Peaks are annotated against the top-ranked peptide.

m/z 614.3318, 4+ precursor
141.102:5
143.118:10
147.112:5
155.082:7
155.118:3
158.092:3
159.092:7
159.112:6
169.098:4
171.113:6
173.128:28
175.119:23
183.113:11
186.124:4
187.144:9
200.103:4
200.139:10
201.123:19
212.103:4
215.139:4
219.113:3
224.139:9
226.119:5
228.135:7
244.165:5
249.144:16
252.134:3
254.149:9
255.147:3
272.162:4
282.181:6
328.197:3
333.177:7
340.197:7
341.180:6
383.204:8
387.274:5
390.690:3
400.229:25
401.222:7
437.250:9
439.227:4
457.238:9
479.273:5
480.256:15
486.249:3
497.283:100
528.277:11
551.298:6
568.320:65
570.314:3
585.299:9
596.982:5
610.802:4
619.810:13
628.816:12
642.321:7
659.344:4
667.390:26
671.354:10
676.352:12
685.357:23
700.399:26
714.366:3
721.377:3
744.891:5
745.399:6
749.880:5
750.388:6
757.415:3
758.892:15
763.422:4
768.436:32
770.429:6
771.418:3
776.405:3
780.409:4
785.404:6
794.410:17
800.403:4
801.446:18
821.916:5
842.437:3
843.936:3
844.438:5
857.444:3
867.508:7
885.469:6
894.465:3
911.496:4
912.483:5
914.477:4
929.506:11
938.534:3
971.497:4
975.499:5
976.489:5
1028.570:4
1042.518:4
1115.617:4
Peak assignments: y1 at 175.12, y4 at 400.23, y5 at 497.28, y5++ at 249.14, y6 at 568.32, y7 at 667.39, y8 at 768.44, y9 at 867.51, y10 at 938.53, b3 at 200.10, b4 at 328.20, b5 at 457.24, b6 at 528.28, b7 at 585.30, b8 at 642.32, b10 at 857.44, b11 at 914.48, b12 at 971.50, b12++ at 486.25, b15++ at 628.82, b16++ at 685.36, b17++ at 758.89, b18++ at 794.41, b19++ at 843.94, b20++ at 894.47, y1-NH3 at 158.09, y4-NH3 at 383.20, y5-NH3 at 480.26, y6-NH3 at 551.30, b5-H2O at 439.23, b15-H2O++ at 619.81, b16-H2O++ at 676.35, b17-H2O++ at 749.88, b17-NH3++ at 750.39, b18-H2O++ at 785.40, b20-H2O++ at 885.47, internal-AP-CO at 141.10, internal-AV-CO at 143.12, internal-GP at 155.08, internal-AP at 169.10, internal-AV at 171.11, internal-SL-CO at 173.13, internal-SL-H2O at 183.11, internal-GK at 186.12, internal-AK at 200.14, internal-SL at 201.12, internal-GGP at 212.10, internal-FA at 219.11, internal-PGA at 226.12, internal-PPG at 252.13, internal-AVT-H2O at 254.15, internal-AVT at 272.16, b19++ 13C at 844.44
Putative peptide: GAAKEAGGKSGGPTSLFAVTVAPPGAR [0.99]
Mass error: -1.9 ppm
Intensity explained: 70%
Backbone bonds with an ion: 19 of 26
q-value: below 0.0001
Source protein: Heterogeneous nuclear ribonucleoprotein U (HNRNPU, A0A9L0RMH2)
Residues: 178-204
Observed mass: 2453.298 Da

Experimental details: Organism: Equus caballus. The proteins underwent trypsin digestion. Method used for fragmentation: HCD.